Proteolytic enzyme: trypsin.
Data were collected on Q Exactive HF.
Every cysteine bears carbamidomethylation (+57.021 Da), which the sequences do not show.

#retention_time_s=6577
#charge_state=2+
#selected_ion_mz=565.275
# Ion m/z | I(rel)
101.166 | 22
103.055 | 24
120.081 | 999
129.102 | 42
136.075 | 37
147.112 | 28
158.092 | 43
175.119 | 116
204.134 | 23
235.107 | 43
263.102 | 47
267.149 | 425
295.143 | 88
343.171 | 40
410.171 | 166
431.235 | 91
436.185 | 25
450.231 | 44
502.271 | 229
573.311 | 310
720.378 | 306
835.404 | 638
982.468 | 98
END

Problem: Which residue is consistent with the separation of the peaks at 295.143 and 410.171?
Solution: They sit 115.028 apart, and that matches aspartate (D) (residue mass 115.027).

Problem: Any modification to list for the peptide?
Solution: Modifications to report: none.

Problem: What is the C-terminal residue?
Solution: The residue is arginine (R).

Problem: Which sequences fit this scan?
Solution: FFDFAAANAR
Est. probability: 0.99

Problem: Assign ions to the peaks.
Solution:
175.119 y1
431.235 y4
502.271 y5
573.311 y6
720.378 y7
835.404 y8
982.468 y9
295.143 b2
410.171 b3
158.092 y1-17
343.171 y3-17
267.149 a2
235.107 int FD-28
263.102 int FD
120.081 imm F

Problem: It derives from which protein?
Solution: DNA polymerase I (polA, B9L837, Nautilia profundicola), residues 776 to 785.

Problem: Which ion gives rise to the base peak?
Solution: The ion imm F accounts for m/z 120.081: the immonium ion of phenylalanine.